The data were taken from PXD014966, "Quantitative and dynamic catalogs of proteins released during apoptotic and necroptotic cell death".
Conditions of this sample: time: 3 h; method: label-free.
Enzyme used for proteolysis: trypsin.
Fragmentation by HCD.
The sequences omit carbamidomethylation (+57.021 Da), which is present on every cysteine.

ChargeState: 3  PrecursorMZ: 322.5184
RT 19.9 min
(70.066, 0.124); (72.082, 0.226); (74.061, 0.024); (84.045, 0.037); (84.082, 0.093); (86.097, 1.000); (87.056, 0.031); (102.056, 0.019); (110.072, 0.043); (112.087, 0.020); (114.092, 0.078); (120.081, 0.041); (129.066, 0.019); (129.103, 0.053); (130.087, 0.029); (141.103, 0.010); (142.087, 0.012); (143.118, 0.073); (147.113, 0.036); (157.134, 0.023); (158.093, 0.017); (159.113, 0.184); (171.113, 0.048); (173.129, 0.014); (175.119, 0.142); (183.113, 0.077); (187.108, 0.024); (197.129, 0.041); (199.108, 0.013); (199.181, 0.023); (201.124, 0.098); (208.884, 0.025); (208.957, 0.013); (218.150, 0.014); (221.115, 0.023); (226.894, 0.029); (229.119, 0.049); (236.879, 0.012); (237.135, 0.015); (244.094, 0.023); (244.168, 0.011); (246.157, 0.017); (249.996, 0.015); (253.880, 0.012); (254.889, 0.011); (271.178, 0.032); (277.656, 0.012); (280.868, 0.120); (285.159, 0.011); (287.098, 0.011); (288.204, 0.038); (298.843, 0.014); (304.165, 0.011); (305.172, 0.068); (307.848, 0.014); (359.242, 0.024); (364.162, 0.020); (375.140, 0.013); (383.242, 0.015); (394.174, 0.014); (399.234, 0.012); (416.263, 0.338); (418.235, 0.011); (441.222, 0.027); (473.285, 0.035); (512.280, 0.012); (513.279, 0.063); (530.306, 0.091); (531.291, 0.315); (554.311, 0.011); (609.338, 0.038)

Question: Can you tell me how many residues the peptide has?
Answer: It contains 9 residues.

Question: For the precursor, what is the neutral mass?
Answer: Multiplying (m/z − 1.00728) by 3 gives a neutral mass of 964.533 Da.

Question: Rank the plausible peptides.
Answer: SVVAPEHVK
Probability: 0.99

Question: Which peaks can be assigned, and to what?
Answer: 70.066 = imm(P), 72.082 = imm(V), 74.061 = y1++, 84.045 = imm(E-H2O), 84.082 = imm(K-NH3), 102.056 = imm(E), 110.072 = imm(H), 129.103 = y1-H2O, 130.087 = y1-NH3, 147.113 = y1, 159.113 = a2, 187.108 = b2, 305.172 = y5++, 383.242 = y3, 512.280 = y4, 609.338 = y5

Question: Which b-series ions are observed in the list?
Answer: b2.

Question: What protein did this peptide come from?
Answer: Transcription elongation factor SPT5 (SUPT5H, O00267), residues 214 to 222.